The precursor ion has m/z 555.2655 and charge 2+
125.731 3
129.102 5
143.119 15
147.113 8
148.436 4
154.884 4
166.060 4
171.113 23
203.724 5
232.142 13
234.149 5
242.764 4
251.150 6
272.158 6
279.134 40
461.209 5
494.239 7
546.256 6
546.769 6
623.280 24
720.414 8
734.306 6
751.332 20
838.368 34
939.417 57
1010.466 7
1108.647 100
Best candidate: VATSQEFDGR (99%)
Calculated mass: 1108.5149 Da; Precursor error: +1.4 ppm; Bond coverage: 7 of 9; Neutral mass: 1108.516 Da; Order taken from the database: F7-D8, G9-R10
Fragment ions: 232.14 [y2], 494.24 [y4], 623.28 [y5], 751.33 [y6], 838.37 [y7], 939.42 [y8], 1010.47 [y9], 171.11 [b2], 272.16 [b3], 734.31 [y6-NH3], 461.21 [y8-H2O^2], 143.12 [a2], 546.26 [p-H2O^2]

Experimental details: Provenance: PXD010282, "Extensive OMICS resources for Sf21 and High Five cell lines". The study covers Spodoptera frugiperda and Trichoplusia ni. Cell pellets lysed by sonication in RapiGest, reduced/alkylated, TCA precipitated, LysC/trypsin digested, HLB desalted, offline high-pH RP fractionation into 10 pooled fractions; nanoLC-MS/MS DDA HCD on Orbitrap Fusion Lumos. Sample conditions: strain: High Five; material: cells; extract: tryptic peptides, high pH reversed-phase prefractionated; method: MaxQuant Andromeda peak list, HCD FTMS. The proteins underwent trypsin digestion. Fragment m/z values are singly charged equivalents where a charge could be assigned, and as recorded otherwise.